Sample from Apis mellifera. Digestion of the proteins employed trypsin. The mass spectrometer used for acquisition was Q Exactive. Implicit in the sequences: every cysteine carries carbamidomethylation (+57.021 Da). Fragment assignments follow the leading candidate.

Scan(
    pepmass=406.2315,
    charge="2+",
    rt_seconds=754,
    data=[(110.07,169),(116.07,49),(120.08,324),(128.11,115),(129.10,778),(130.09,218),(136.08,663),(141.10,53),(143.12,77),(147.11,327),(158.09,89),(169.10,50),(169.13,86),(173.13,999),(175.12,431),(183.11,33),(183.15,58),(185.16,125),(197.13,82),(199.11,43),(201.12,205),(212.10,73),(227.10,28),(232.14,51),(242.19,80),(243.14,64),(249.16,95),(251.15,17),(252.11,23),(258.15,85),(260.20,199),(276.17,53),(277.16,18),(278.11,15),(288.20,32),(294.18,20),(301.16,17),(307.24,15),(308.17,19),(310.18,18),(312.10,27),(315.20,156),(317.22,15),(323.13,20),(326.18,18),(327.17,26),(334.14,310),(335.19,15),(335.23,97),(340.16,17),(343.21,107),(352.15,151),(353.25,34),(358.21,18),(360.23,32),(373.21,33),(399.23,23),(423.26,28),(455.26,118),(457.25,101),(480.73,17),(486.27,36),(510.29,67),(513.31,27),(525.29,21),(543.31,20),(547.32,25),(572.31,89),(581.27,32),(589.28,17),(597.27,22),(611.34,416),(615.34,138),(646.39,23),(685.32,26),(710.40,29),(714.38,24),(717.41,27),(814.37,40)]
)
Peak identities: 147.11 [y(1)] | 260.20 [y(2)] | 423.26 [y(3)] | 510.29 [y(4)] | 611.34 [y(5)] | 710.40 [y(6)] | 201.12 [b(2)] | 129.10 [y(1)-H2O] | 130.09 [y(1)-NH3] | 242.19 [y(2)-H2O] | 183.11 [b(2)-H2O] | 173.13 [a(2)] | 334.14 [internal-TSY-H2O] | 352.15 [internal-TSY] | 136.08 [Imm-Y]
Peptide call: TVTSYIK
Posterior probability: 99%
Modified residues: none
Chemical formula: C37H62N8O12
Error: -0.3 ppm
Intensity explained: 54%
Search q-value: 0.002
From protein: Vesicle-associated membrane protein-associated protein B (409934, A0A7M7R435)
Position in protein: 26-32
Organism: Apis mellifera
Observed mass: 810.448 Da
Stretches of unproven order: none